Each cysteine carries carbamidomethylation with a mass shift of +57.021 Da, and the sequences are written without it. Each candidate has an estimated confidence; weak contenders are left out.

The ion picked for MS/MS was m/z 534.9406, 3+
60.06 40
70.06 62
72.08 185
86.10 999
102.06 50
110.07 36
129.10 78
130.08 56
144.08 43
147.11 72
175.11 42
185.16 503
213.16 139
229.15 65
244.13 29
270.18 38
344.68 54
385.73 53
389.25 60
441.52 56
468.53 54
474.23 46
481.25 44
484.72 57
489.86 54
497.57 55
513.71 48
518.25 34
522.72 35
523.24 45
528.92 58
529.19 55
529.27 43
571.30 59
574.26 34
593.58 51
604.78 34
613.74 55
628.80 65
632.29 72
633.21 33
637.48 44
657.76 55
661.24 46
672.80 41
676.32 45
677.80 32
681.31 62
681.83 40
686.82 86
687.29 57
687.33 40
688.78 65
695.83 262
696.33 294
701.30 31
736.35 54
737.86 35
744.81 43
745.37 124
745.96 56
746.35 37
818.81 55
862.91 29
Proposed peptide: no reliable match
Precursor neutral mass: 1601.800 Da

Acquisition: The specimen is from Haloferax mediterranei ATCC 33500. Sample details: strain: R-4 (ATCC 33500); material: membrane fraction (detergent micelles); genotype: wild type; treatment: anaerobic with 50 mM nitrate (denitrifying); time: 6 days anaerobic incubation; medium: 20% salt water with 0.5% yeast extract; extract: Triton X-100 solubilised membrane proteins; method: reversed-phase peptide LC, positive ESI QTOF, Auto MS/MS. Cleavage enzyme: trypsin. Tandem mass spectra were obtained by CID.